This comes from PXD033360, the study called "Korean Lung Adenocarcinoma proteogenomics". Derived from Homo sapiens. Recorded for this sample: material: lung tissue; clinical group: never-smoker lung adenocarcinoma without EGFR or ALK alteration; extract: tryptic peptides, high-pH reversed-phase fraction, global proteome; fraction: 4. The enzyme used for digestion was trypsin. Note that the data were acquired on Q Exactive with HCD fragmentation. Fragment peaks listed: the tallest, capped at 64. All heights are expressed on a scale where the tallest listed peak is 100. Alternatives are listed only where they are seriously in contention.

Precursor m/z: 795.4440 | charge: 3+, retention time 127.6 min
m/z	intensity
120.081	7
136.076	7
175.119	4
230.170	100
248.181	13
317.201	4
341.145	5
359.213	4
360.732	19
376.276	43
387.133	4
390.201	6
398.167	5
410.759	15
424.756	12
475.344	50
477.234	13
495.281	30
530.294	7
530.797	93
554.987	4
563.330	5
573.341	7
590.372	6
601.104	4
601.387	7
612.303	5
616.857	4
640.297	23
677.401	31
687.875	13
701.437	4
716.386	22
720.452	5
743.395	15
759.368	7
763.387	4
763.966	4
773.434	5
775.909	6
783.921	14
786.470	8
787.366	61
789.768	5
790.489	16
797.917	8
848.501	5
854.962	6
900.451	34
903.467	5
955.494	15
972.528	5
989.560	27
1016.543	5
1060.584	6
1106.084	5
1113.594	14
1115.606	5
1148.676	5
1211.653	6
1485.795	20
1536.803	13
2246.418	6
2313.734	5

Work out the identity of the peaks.
376.276 is y(1) +K[TMT6plex]; 475.344 is y(2) +V; 590.372 is y(3) +D; 677.401 is y(4) +S; 790.489 is y(5) +I; 1211.653 is y(9); 1536.803 is y(12) +PDL; 390.201 is b(1) +[TMT6plex]-C[Carbamidomethyl]; 848.501 is b(3) +TK[TMT6plex]; 424.756 is b(3)++; 1060.584 is b(5) +PD; 530.797 is b(5)++; 687.875 is b(8)++ +LSN; 716.386 is b(9)++ +G; 797.917 is b(10)++ +Y; 955.494 is b(13)++ +ISD; 573.341 is y(3)-NH3; 789.768 is prec-NH3+++; 136.076 is imm(Y); 230.170 is cleaved tag

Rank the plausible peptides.
[TMT6plex]-C[Carbamidomethyl]TK[TMT6plex]PDLSNGYISDVK[TMT6plex] (near certain, 99%)

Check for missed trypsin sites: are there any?
None present.

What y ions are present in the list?
y1, y2, y3, y4, y5, y9 and y12.